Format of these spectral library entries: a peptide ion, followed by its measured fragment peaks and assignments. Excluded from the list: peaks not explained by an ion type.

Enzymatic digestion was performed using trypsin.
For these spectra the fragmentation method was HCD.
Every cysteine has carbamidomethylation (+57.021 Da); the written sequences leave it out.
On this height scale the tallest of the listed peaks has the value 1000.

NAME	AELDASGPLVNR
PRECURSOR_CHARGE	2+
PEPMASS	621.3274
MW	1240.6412
1041.569		388 "y10";
928.481		893 "y9";
911.456		162 "y9-NH3";
813.455		830 "y8";
742.420		1000 "y7";
655.395		684 "y6";
598.365		417 "y5";
429.199		112 "b4";
388.230		97 "y3";
289.161		268 "y2";
229.117		190 "int LD";
216.098		261 "int ASG";
201.123		112 "int LD-CO";
201.087		819 "b2";
175.119		175 "y1";
173.092		419 "a2";
155.081		142 "int GP"
//
ID confidence: firm